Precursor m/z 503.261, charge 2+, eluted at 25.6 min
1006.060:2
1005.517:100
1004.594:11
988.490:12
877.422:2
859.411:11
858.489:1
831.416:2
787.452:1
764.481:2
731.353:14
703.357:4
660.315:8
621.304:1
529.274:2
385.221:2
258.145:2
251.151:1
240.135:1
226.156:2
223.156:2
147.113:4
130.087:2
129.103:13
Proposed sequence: RLDGSMAQK, 99%
Monoisotopic mass: 1004.5073 Da | Share of listed intensity explained: 82% | Bonds covered: 5 of 8 | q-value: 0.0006 | Source protein: Helicase-like transcription factor (HLTF, Q14527) | Organism: Homo sapiens | Neutral mass: 1004.507 Da | Stretches of unproven order: R1-D3, G4-S5
Fragment matches: 129.103 [y1-H2O], 130.087 [y1-NH3], 147.113 [y1], 258.145 [y2-NH3], 385.221 [b3], 529.274 [b5], 621.304 [y6], 660.315 [b6], 703.357 [a7], 731.353 [b7], 831.416 [a8], 859.411 [b8], 1005.517 [precursor]

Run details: Source species: Homo sapiens. The sample: strain: ECN90 beta-cell line; material: pancreatic beta cells; treatment: interferon-alpha; fraction: odd HPLC fractions pool. The peptides went into the measurement without being digested by a protease. Measurements were performed with Q Exactive HF as the instrument.